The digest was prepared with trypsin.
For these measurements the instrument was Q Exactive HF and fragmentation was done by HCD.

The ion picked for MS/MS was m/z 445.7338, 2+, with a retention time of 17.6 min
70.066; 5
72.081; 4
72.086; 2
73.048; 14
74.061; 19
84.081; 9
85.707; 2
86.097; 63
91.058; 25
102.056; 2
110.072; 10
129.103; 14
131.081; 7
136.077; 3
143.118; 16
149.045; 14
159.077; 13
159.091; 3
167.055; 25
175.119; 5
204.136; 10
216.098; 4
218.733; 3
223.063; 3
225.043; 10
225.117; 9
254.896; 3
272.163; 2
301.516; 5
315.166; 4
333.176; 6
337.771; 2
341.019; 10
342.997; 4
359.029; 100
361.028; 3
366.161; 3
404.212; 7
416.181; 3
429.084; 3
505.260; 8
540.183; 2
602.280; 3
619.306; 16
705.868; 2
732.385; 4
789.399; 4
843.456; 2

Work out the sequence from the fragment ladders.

Neutral mass 889.453 Da (precursor m/z 445.7338, 2+).

y series read C-terminus first; origin at water plus a proton (19.018):
y2 204.136: +185.118 = a gap that may be G + K (this step gives no order)
y3 333.176: +129.040 = E
y4 404.212: +71.036 = A
y5 505.260: +101.048 = T
y6 619.306: +114.046 = N
y7 732.385: +113.079 = L/I
y8 789.399: +57.014 = G
Final y -> MH+: 101.06 = T

b series, read from the N-terminus, beginning at a proton (1.007):
b2 159.077: +158.070 = a gap that may be A + S, or G + T (this step gives no order)
b3 272.163: +113.086 = L/I

So far the sequence reads TGLNTAE(185.118 Da), with masses in place of the unread parts. L stands for leucine or isoleucine, which have the same mass.

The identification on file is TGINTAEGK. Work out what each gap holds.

GK weighs 185.116, for the gap of 185.118.
Whole peptide: calculated 889.451 Da, measured 889.453.

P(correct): 99%
Peak assignments: 86.097 (imm L/I), 74.061 (a1), 619.306 (y6), 129.103 (y1-H2O), 159.077 (b2), 204.136 (y2), 84.081 (imm K-NH3), 505.260 (y5), 404.212 (y4), 131.081 (a2), 333.176 (y3), 315.166 (y3-H2O), 789.399 (y8), 732.385 (y7), 602.280 (y6-NH3), 272.163 (b3)